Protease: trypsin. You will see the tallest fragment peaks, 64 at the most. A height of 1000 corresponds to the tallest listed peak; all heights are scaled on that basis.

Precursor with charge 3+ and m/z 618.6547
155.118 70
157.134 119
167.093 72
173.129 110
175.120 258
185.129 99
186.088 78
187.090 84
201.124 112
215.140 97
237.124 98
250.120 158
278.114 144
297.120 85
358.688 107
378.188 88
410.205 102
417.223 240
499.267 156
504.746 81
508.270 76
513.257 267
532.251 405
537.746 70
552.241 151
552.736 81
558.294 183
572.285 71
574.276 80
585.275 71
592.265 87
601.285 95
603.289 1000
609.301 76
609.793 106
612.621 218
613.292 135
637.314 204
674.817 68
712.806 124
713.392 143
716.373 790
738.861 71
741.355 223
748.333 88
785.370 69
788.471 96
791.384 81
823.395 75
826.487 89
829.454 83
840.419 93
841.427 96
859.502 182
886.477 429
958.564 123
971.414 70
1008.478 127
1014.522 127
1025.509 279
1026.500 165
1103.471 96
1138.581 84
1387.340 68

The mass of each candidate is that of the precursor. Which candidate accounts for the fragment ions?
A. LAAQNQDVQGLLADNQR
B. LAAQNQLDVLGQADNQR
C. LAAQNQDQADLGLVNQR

A fits best. Matched b and y ions per candidate: 14 for A, 5 for B and 4 for C.

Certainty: confident
Fragment ions:
ion	m/z
y_5	603.29
y_6	716.37
y_8	886.48
y_4	532.25
b_10	1025.51
y_1	175.12
y_3	417.22
b_7	741.36
y_9	1014.52
b_10-NH3	1008.48
a_2	157.13
y_6(2+)	358.69
b_2	185.13
b_8 13C	841.43
b_8	840.42
b_11	1138.58
y_7	829.45
y_14-NH3(2+)	791.38
internal-QG	186.09
b_6-NH3	609.30
b_8-NH3	823.40
y_5-H2O	585.28